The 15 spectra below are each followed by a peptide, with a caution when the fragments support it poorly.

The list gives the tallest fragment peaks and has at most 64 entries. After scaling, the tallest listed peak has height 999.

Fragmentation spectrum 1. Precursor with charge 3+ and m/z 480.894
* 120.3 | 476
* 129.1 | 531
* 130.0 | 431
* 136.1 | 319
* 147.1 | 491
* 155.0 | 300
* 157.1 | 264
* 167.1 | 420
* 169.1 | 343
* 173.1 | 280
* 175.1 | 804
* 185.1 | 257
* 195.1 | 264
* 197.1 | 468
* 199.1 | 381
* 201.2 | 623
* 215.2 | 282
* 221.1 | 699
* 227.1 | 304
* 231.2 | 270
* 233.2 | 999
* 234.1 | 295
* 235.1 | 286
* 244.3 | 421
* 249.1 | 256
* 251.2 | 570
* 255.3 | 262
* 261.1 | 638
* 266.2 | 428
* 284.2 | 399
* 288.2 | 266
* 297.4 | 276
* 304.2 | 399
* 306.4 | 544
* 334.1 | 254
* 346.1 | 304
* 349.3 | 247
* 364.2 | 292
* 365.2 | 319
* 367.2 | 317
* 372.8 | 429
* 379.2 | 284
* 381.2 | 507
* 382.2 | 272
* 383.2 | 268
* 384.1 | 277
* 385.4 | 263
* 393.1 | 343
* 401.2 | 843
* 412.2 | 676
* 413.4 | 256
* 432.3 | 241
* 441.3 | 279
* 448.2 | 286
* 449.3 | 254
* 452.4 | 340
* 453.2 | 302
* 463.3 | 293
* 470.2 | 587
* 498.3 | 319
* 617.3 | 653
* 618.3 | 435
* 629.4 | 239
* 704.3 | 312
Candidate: LLHQFSFS(ph)PER, probability 0.95
Monoisotopic mass: 1439.6599 Da | Cleavages seen: 5 of 10 | Source protein: Anaphase-promoting complex subunit 2 (Anapc2, Q8BZQ7) | Precursor neutral mass: 1439.660 Da
Marked peaks:
y1 175.1
y2 304.2
y3 401.2
b2 227.1
b3 364.2
y1-H2O 157.1
y4-H3PO4 470.2
a2 199.1
prec-H3PO4³⁺ 448.2
immonium F 120.3

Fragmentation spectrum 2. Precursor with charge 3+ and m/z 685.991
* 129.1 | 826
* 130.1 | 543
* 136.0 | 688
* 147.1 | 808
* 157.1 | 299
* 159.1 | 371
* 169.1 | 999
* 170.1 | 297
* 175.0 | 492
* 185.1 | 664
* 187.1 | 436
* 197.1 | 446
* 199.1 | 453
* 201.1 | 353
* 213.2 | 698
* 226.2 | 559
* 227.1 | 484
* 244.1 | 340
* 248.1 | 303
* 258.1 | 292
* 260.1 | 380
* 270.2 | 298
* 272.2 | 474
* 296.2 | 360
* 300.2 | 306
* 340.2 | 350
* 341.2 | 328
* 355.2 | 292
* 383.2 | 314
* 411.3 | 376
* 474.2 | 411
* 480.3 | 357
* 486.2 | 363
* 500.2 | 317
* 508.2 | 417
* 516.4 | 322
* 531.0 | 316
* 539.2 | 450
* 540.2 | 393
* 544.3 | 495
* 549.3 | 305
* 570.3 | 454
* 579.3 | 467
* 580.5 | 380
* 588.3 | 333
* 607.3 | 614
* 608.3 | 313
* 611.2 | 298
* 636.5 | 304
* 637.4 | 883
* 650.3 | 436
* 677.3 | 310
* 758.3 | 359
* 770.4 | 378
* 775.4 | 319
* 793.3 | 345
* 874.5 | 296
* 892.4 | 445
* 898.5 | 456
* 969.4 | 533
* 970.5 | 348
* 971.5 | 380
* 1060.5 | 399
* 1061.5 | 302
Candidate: LWAHVYAGAPVSS(ph)PEYTK, probability 0.80; alternatively LWAHVYAGAPVS(ph)SPEYTK, probability 0.15
The peaks do not settle the modification site.
Source protein: Ubiquitin-conjugating enzyme E2 K (Ube2k, P61087) | Precursor neutral mass: 2054.951 Da
Marked peaks (top candidate):
y1 147.1
y2 248.1
y3 411.3
y4 540.2
y5 637.4
y9²⁺ 544.3
b2 300.2
b4 508.2
b5 607.3
b6 770.4
b8 898.5
b9 969.4
y1-H2O 129.1
y8-H3PO4 892.4
a2 272.2
immonium Y 136.0
immonium W 159.1
b9+i 970.5

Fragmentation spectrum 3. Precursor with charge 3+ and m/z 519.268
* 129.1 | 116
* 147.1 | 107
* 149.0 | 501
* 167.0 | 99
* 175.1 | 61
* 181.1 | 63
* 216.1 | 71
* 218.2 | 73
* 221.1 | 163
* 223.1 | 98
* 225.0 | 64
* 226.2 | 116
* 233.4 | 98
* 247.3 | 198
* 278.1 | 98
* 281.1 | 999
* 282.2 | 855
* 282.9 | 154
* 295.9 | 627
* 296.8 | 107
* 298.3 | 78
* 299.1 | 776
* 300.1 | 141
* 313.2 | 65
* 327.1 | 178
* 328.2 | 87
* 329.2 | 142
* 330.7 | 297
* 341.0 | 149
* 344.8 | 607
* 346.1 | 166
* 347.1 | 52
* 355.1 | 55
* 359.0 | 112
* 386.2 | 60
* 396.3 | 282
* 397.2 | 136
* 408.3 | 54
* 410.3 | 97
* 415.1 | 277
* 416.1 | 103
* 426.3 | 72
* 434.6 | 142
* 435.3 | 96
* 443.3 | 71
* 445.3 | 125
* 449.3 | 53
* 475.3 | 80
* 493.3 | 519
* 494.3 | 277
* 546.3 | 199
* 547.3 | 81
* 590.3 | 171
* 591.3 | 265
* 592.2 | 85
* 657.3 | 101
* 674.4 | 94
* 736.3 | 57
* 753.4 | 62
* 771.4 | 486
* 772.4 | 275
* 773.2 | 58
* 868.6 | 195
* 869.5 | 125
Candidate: SKT(ph)PPPPPQTVQAK, probability 0.85; alternatively S(ph)KTPPPPPQTVQAK, probability 0.10
The peaks do not settle the modification site.
Monoisotopic mass: 1554.7807 Da | Cleavages seen: 10 of 13 | Source protein: Adenomatous polyposis coli protein (Apc, Q61315) | Precursor neutral mass: 1554.782 Da
Marked peaks (top candidate):
y1 147.1
y2 218.2
y3 346.1
y4 445.3
y5 546.3
y6 674.4
y7 771.4
y7²⁺ 386.2
y8 868.6
y8²⁺ 434.6
b2 216.1
b5 591.3
y1-H2O 129.1
y3-NH3 329.2
y6-NH3 657.3
y7-H2O 753.4
b3-H3PO4 299.1
b4-H3PO4 396.3
b5-H3PO4 493.3
b5-H3PO4²⁺ 247.3
b6-H3PO4 590.3
b6-H3PO4²⁺ 295.9
y5+i 547.3
b5+i 592.2
y7+i 772.4
y8+i 869.5

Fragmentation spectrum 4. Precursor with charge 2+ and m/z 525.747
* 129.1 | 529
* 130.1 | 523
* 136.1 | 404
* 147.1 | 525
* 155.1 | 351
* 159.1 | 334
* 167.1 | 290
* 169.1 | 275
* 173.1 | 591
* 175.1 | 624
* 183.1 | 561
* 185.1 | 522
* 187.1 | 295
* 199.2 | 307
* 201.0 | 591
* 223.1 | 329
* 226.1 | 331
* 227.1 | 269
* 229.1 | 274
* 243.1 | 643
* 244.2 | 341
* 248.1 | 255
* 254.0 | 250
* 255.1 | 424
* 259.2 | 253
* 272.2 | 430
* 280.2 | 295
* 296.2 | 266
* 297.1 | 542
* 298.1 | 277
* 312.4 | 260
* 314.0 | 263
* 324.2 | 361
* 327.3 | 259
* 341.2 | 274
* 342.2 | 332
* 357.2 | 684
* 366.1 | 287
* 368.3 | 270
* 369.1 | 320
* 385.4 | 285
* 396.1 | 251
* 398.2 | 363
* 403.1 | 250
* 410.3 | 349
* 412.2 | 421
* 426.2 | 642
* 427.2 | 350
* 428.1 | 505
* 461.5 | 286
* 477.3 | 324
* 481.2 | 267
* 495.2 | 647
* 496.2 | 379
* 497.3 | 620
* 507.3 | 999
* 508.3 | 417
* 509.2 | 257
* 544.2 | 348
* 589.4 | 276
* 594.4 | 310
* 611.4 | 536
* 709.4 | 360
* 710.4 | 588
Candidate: NEPSVS(ph)IPK, probability 0.75; alternatively NEPS(ph)VSIPK, probability 0.25
The peaks do not settle the modification site.
Source protein: Protein PRRC2C (Prrc2c, Q3TLH4) | Precursor neutral mass: 1049.479 Da
Marked peaks (top candidate):
y1 147.1
y3 357.2
y5²⁺ 312.4
y6 710.4
b3 341.2
b4 428.1
y1-H2O 129.1
y4-H3PO4 426.2
y2-H2O or b2-H2O 226.1
y7-H3PO4 or b7-H3PO4 709.4

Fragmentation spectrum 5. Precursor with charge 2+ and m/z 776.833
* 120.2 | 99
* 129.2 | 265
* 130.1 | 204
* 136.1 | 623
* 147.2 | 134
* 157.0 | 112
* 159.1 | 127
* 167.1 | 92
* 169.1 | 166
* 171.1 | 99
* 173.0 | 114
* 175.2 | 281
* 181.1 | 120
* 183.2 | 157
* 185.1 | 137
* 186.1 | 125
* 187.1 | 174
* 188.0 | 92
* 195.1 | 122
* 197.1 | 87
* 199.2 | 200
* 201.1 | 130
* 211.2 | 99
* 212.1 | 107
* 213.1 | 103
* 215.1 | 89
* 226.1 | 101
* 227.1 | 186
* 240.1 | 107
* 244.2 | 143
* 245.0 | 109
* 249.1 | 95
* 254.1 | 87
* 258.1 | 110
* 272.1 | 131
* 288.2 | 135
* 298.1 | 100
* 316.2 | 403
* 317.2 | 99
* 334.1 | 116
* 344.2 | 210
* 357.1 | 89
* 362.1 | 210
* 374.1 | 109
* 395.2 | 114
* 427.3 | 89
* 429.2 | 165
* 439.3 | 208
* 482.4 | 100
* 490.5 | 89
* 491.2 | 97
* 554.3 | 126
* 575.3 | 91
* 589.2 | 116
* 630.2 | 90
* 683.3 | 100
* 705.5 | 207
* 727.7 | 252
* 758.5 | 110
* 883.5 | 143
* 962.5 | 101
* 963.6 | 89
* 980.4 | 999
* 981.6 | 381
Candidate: ES(ph)YIPTVEDTYR, probability 0.99
Monoisotopic mass: 1551.6494 Da | Cleavages seen: 6 of 11 | Source protein: GTP-binding protein Di-Ras2 (Diras2, Q5PR73) | Precursor neutral mass: 1551.651 Da
Marked peaks:
y1 175.2
y3 439.3
y4 554.3
y5 683.3
y7 883.5
y8 980.4
y8-H2O 962.5
b2-H3PO4 199.2
b3-H3PO4 362.1
immonium Y 136.1
y8+i 981.6

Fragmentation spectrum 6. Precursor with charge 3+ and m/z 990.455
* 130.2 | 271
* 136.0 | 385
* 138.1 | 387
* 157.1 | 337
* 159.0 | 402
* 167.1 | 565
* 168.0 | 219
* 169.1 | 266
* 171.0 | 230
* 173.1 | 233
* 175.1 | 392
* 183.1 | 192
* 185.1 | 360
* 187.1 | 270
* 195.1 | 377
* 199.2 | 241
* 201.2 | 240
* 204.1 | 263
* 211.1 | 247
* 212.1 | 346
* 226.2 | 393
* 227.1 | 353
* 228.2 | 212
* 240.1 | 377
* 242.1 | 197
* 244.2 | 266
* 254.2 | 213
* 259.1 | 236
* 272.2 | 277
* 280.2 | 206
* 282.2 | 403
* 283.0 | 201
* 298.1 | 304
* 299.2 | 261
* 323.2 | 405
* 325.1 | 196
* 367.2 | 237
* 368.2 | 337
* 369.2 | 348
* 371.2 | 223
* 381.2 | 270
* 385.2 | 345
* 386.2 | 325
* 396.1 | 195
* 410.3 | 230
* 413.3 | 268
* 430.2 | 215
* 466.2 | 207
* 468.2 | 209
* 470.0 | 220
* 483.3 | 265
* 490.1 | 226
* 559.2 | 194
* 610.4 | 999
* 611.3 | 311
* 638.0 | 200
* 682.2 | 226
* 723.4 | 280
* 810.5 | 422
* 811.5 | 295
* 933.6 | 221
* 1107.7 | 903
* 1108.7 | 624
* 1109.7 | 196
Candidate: none found
Precursor neutral mass: 2968.343 Da

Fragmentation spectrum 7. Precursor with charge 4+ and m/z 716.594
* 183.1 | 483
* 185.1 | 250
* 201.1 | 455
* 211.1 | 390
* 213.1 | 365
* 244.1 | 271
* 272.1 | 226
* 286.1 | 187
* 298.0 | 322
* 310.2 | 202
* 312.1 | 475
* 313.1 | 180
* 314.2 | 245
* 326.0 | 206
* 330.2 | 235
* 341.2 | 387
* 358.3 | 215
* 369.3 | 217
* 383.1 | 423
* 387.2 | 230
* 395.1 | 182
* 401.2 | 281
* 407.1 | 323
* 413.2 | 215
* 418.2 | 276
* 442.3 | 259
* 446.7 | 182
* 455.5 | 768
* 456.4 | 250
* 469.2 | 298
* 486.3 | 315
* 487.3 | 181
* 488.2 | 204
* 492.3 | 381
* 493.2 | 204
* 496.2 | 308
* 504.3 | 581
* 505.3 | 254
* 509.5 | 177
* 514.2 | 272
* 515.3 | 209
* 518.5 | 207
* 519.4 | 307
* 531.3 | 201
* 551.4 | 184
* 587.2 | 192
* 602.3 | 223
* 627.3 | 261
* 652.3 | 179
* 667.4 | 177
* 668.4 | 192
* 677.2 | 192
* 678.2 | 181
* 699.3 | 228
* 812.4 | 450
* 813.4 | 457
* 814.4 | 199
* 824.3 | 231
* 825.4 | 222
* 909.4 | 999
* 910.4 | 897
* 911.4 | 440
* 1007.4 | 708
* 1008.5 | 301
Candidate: unknown
Precursor neutral mass: 2862.347 Da

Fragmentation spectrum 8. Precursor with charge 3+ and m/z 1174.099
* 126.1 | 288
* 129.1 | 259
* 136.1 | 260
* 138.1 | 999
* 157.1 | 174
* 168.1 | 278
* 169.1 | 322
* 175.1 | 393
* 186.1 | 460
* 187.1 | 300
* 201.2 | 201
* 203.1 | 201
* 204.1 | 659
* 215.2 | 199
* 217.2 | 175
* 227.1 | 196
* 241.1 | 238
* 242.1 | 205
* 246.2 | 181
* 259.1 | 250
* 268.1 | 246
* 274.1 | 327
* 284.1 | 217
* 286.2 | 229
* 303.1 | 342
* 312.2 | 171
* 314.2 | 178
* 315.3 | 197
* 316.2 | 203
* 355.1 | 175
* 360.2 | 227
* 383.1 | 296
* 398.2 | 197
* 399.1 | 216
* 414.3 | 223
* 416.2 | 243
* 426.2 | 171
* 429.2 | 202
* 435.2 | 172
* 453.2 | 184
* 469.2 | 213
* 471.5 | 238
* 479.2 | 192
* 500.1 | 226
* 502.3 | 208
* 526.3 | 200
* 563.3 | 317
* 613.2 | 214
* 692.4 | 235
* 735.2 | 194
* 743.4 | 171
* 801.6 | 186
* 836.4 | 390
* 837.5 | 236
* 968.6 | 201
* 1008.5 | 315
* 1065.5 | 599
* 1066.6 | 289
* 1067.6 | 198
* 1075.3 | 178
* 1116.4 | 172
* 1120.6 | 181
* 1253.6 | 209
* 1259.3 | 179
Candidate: no reliable match
Precursor neutral mass: 3519.275 Da

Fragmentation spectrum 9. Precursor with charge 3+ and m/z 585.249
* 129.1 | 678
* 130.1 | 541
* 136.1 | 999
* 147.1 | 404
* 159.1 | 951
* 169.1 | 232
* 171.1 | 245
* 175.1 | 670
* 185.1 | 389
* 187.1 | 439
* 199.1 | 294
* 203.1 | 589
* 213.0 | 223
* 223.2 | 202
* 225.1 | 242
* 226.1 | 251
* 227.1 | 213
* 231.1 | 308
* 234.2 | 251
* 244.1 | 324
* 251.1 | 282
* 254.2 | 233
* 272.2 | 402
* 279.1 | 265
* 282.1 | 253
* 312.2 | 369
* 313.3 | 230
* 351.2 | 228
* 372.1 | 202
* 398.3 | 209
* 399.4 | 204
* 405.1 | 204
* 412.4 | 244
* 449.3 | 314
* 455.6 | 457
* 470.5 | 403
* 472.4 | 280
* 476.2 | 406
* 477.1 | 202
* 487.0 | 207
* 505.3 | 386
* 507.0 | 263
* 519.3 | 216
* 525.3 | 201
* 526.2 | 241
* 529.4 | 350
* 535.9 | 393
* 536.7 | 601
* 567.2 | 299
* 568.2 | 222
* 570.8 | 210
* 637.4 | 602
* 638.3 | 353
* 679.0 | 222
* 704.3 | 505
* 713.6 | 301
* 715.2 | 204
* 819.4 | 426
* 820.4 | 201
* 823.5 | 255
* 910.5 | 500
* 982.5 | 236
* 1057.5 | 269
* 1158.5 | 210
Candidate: TES(ph)PTTFSWTSHHR, probability 0.95
Monoisotopic mass: 1752.7257 Da | Cleavages seen: 10 of 13 | Source protein: Junctophilin-3 (Jph3, Q9ET77) | Precursor neutral mass: 1752.725 Da
Marked peaks:
y1 175.1
y2 312.2
y3 449.3
y3²⁺ 225.1
y5 637.4
y6 823.5
y6²⁺ 412.4
y7 910.5
y7²⁺ 455.6
y8 1057.5
y8²⁺ 529.4
y9 1158.5
y11²⁺ 679.0
b2 231.1
y9-H2O²⁺ 570.8
b2-H2O 213.0
a2 203.1
immonium W 159.1

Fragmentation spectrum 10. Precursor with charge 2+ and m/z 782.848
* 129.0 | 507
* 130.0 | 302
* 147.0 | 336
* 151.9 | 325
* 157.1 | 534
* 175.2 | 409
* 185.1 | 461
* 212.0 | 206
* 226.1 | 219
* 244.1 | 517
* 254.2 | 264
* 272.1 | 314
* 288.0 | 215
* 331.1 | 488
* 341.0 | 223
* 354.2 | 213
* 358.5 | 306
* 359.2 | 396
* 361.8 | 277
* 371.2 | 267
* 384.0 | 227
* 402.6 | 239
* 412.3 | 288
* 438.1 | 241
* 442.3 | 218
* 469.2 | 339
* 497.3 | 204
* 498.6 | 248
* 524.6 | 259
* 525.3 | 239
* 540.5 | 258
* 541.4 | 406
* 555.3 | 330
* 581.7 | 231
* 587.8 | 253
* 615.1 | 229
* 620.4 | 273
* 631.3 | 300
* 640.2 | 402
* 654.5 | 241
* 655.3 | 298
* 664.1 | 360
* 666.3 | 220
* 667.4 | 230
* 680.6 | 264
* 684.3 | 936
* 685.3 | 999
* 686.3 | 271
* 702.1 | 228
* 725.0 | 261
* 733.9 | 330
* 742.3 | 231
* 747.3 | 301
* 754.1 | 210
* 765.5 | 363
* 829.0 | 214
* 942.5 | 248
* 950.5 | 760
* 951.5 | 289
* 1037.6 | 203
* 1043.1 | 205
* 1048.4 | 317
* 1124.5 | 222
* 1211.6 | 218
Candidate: GTPSSSPVS(ph)PQESPK, probability 0.80; alternatively GTPSSSPVSPQES(ph)PK, probability 0.15
The peaks do not settle the modification site.
Source protein: Sorbin and SH3 domain-containing protein 1 (Sorbs1, Q62417) | Precursor neutral mass: 1563.681 Da
Marked peaks (top candidate):
y1 147.0
y2 244.1
y3 331.1
y6 685.3
y9 1048.4
y9²⁺ 524.6
y1-H2O 129.0
y2-H2O 226.1
y4-H2O 442.3
y9-H3PO4 950.5
y10-H3PO4 1037.6
y11-H3PO4 1124.5
y12-H3PO4 1211.6
y12²⁺ or y13-H3PO4²⁺ 655.3
prec-H3PO4²⁺ 733.9
y6+i 686.3
y9-H3PO4+i 951.5

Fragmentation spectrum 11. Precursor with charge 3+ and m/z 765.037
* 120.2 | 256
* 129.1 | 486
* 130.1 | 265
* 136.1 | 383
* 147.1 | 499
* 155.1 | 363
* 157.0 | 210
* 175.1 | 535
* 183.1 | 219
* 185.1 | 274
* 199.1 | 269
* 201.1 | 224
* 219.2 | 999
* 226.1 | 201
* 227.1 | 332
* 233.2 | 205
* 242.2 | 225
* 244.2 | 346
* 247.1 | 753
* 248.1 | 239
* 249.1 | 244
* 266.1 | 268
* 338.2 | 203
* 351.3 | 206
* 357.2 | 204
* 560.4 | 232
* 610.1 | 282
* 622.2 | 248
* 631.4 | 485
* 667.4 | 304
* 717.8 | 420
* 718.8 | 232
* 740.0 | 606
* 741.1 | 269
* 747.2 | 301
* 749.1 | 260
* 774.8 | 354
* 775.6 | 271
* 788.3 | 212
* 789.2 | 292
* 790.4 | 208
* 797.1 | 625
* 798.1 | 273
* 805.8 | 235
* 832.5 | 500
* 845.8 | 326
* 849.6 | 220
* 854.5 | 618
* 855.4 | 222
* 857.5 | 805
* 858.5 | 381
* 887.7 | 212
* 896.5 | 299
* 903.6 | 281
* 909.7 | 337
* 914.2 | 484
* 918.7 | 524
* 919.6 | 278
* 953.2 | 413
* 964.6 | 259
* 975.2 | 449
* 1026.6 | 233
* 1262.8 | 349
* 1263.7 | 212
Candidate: VFLQDNPTRPTS(ph)PEAGNTLR, probability 0.80; alternatively VFLQDNPTRPT(ph)SPEAGNTLR, probability 0.10; alternatively VFLQDNPT(ph)RPTSPEAGNTLR, probability 0.05
The peaks do not settle the modification site.
Source protein: Anaphase-promoting complex subunit 2 (Anapc2, Q8BZQ7) | Precursor neutral mass: 2292.089 Da
Marked peaks (top candidate):
y1 175.1
y5 560.4
y6 631.4
y8 857.5
y14²⁺ 789.2
y15²⁺ 845.8
y16²⁺ 903.6
b2 247.1
b17²⁺ 953.2
y1-H2O 157.0
y15-H3PO4²⁺ 797.1
y16-H3PO4²⁺ 854.5
y17-H3PO4²⁺ 918.7
y18-H3PO4²⁺ 975.2
a2 219.2
y14-H3PO4²⁺ or y13²⁺ 740.0
immonium F 120.2
y8+i 858.5

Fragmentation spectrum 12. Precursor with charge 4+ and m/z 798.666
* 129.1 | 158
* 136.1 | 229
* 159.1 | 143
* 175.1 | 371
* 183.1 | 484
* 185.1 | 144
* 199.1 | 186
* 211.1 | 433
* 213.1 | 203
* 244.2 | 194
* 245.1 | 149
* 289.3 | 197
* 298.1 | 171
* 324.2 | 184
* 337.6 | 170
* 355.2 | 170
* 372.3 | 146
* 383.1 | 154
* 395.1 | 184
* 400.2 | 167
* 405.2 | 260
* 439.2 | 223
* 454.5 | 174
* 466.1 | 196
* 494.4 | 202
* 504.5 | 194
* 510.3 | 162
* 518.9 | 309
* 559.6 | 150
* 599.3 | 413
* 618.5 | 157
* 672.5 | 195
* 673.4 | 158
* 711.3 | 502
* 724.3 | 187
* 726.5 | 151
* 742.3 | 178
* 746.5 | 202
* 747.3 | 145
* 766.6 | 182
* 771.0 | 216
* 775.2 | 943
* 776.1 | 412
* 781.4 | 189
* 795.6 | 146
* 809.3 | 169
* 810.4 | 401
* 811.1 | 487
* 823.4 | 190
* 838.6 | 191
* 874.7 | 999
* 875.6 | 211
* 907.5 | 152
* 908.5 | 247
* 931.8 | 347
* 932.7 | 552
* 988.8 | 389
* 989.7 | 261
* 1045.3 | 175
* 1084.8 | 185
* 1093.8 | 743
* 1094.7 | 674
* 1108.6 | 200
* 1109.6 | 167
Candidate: LS(ph)PTYQHVPLLDGAAGAGVRPLVGPGTSPGAR, probability 0.95; alternatively LSPT(ph)YQHVPLLDGAAGAGVRPLVGPGTSPGAR, probability 0.05
The peaks do not settle the modification site.
Monoisotopic mass: 3190.6288 Da | Cleavages seen: 12 of 31 | Source protein: Adenomatous polyposis coli protein 2 (Apc2, Q9Z1K7) | Precursor neutral mass: 3190.635 Da
Marked peaks (top candidate):
y1 175.1
y4 400.2
y5²⁺ 244.2
y12 1108.6
y16²⁺ 746.5
y17²⁺ 775.2
y18²⁺ 810.4
y20²⁺ 874.7
y22²⁺ 988.8
y23²⁺ 1045.3
y24²⁺ 1093.8
b7 907.5
y4-NH3 383.1
y9-H2O 781.4
b2-H3PO4 183.1
b6-H3PO4 672.5
b7-H3PO4 809.3
b7-H3PO4²⁺ 405.2
b8-H3PO4 908.5
b7²⁺ or b8-H3PO4²⁺ 454.5
y21²⁺ or b28³⁺ 931.8
immonium Y 136.1
y12+i 1109.6

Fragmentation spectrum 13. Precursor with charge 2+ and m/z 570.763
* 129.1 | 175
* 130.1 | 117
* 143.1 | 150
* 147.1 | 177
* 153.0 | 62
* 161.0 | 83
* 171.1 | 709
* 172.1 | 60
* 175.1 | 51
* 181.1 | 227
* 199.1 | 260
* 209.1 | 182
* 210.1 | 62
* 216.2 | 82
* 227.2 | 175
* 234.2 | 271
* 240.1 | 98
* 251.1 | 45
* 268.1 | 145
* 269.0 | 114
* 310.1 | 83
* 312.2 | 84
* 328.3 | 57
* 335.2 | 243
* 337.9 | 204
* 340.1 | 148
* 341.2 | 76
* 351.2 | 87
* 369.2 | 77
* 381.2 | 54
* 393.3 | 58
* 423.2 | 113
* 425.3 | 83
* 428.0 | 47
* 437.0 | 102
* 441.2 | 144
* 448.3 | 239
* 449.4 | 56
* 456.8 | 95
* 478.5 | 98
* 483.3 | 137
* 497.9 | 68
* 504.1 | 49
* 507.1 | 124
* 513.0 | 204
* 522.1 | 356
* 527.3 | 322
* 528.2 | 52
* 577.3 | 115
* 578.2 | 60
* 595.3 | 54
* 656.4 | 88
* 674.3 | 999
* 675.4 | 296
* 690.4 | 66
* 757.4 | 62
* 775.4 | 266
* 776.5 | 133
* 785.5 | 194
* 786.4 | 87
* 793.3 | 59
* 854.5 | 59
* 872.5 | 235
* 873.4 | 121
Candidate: ST(ph)PTPELTSK, probability 0.90; alternatively S(ph)TPTPELTSK, probability 0.10
The peaks do not settle the modification site.
Monoisotopic mass: 1139.5111 Da | Cleavages seen: 9 of 9 | Source protein: SH3-containing GRB2-like protein 3-interacting protein 1 (Sgip1, Q8VD37) | Precursor neutral mass: 1139.511 Da
Marked peaks (top candidate):
y1 147.1
y2 234.2
y3 335.2
y4 448.3
y5 577.3
y6 674.3
y6²⁺ 337.9
y7 775.4
y8 872.5
y8²⁺ 437.0
y9²⁺ 527.3
b2 269.0
y1-H2O 129.1
y6-H2O 656.4
y7-H2O 757.4
y8-H2O 854.5
b2-H3PO4 171.1
b2-H2O 251.1
b3-H3PO4 268.1
b4-H3PO4 369.2
b6-H3PO4 595.3
prec-H3PO4²⁺ 522.1
y4+i 449.4
y6+i 675.4
y7+i 776.5
y8+i 873.4

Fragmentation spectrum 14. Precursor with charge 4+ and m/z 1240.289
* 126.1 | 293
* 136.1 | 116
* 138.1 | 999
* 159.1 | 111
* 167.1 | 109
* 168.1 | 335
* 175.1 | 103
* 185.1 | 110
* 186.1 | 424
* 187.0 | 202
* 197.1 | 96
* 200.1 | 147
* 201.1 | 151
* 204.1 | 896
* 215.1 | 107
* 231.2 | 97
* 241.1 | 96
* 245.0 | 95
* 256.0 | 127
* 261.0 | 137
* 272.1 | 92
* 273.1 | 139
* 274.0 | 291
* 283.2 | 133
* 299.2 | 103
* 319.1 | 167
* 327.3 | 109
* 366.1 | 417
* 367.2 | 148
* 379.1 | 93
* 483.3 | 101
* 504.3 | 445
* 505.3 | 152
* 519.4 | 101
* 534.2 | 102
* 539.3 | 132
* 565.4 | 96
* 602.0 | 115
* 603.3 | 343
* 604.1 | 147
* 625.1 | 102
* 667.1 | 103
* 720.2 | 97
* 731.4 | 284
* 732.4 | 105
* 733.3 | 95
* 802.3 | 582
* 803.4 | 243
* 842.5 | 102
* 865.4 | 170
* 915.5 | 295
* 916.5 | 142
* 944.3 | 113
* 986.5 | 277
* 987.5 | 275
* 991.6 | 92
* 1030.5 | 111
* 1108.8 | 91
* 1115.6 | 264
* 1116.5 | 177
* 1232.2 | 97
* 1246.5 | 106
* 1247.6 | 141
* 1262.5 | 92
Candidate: unidentified
Precursor neutral mass: 4957.127 Da

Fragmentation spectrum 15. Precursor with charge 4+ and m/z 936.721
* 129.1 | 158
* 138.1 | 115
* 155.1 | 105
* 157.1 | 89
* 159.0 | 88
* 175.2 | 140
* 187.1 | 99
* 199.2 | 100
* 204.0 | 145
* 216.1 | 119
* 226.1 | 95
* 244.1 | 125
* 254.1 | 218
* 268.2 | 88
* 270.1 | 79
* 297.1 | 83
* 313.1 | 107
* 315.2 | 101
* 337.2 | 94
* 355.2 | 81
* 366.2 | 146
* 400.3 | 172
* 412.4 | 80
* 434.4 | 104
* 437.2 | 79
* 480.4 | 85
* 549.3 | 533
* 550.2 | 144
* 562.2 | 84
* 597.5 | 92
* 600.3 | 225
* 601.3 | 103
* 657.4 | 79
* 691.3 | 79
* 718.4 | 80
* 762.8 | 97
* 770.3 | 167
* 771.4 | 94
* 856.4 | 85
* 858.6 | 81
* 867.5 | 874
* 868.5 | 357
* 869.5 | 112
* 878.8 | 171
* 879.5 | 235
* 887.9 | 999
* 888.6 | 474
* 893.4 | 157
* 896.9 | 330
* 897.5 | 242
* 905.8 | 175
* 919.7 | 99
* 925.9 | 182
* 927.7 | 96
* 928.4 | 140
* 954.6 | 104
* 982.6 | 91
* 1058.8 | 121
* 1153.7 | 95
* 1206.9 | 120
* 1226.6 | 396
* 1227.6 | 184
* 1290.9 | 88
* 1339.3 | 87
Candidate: unknown
Precursor neutral mass: 3742.855 Da

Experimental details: The sample derives from Mus musculus. Recorded on Orbitrap Fusion Lumos. Fragments were measured at unit resolution, so match them within 0.5 m/z.